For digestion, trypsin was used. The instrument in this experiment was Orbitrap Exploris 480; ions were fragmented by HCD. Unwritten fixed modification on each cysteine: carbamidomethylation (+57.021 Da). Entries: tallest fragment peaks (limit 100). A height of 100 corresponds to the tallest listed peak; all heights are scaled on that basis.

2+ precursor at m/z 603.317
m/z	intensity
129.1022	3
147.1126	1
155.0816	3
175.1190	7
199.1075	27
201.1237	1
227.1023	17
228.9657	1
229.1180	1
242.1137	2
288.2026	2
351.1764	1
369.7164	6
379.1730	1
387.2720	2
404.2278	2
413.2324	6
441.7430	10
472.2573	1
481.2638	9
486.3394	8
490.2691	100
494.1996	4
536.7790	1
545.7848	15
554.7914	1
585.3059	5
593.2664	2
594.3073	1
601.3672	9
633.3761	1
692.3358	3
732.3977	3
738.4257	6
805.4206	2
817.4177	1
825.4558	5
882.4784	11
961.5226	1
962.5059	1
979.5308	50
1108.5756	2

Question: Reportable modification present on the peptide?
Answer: No modifications to list.

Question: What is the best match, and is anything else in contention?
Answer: PEPGSHDVVIR
Match probability: 99%

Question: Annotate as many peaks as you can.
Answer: y1 = 175.1190, y2 = 288.2026, y3 = 387.2720, y4 = 486.3394, y5 = 601.3672, y6 = 738.4257, y6++ = 369.7164, y7 = 825.4558, y7++ = 413.2324, y8 = 882.4784, y8++ = 441.7430, y9 = 979.5308, y9++ = 490.2691, y10 = 1108.5756, y10++ = 554.7914, b2 = 227.1023, y7-H2O++ = 404.2278, y9-H2O = 961.5226, y9-NH3 = 962.5059, y9-H2O++ = 481.2638, y10-H2O++ = 545.7848, a2 = 199.1075, p-H2O++ = 594.3073, PG internal = 155.0816, PGS internal = 242.1137, PGSH internal = 379.1730, PGSHD internal = 494.1996, PGSHDV internal = 593.2664

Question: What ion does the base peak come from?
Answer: The peak at m/z 490.2691 is the ion y9++, which here means the last 9 residues (PGSHDVVIR), charge 2+.

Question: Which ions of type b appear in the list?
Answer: b2.

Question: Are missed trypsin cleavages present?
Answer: None present.